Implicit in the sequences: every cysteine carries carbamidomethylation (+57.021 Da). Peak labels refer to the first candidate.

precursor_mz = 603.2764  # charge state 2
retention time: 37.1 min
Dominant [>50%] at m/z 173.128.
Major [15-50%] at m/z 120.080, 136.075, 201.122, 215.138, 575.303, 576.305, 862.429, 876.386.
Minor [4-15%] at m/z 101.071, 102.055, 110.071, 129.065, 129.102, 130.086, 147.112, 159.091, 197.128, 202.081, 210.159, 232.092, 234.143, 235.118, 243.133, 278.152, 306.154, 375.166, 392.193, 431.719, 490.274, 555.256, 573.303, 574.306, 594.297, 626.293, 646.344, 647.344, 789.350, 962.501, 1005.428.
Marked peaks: 147.112 (y1+ +K), 278.152 (y2+ +M), 392.193 (y3+ +N), 555.256 (y4+ +Y), 626.293 (y5+ +A), 789.350 (y6+ +Y), 876.386 (y7+ +S), 1005.428 (y8+ +E), 201.122 (b2+ +SL), 129.102 (y1-H2O+), 130.086 (y1-NH3+), 375.166 (y3-NH3+), 173.128 (a2+), 215.138 (int(LE-CO)), 243.133 (int(LE)), 102.055 (imm. E), 136.075 (imm. Y)
ID: SLESYAYNMK (confident, 99%)
Modifications: none; Matched intensity: 59%; Bond coverage: 8 of 9; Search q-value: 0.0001; Precursor neutral mass: 1204.538 Da; Termini: one end was not made by the enzyme

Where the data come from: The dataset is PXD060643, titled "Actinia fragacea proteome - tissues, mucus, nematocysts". Species sampled: Actinia fragacea. Sample details: extract: SDT buffer protein extract, trypsin digest. The sample was digested using trypsin. Precursors were fragmented using HCD; instrument: Q Exactive HF.